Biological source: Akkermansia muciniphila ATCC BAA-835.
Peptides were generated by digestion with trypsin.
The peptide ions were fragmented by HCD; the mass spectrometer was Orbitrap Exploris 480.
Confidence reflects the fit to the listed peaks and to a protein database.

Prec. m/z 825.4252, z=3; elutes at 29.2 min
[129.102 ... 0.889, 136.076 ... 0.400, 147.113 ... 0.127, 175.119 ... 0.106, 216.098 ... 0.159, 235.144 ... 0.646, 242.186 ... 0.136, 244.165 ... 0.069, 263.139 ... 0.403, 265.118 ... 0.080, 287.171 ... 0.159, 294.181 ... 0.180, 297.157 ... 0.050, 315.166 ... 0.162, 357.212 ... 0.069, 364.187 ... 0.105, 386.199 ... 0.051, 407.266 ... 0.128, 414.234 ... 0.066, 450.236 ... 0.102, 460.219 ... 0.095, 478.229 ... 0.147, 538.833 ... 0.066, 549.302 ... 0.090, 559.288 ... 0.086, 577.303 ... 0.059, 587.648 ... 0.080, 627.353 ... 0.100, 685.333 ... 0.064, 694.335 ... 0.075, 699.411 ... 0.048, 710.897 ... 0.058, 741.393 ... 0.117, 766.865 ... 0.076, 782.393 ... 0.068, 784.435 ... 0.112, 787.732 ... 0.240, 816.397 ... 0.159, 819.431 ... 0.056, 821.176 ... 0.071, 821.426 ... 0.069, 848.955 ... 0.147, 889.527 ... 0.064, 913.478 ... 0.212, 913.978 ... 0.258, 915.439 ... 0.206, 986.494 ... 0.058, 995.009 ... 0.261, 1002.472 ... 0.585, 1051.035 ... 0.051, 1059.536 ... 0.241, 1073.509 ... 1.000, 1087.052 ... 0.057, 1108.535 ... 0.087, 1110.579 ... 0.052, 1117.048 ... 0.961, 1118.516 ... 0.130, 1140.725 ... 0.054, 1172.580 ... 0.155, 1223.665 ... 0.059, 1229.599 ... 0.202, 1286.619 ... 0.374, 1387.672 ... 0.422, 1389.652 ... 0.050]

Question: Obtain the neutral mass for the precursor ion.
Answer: The calculation (m/z − 1.00728) × 3 returns 2473.254 Da.

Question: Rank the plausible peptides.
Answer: {"LKDEYEEFSQEYRVKELLR": "high"}

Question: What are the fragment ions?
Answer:
- y1, 175.119
- y8(2+), 538.833
- y11(2+), 710.897
- y12(2+), 784.435
- y13(2+), 848.955
- y14(2+), 913.478
- y15(2+), 995.009
- y16(2+), 1059.536
- y17(2+), 1117.048
- y18(3+), 787.732
- b2, 242.186
- b3, 357.212
- y15-NH3(2+), 986.494
- y17-NH3(2+), 1108.535
- y18-NH3(2+), 1172.580
- Imm-Y, 136.076
- y14(2+)+i, 913.978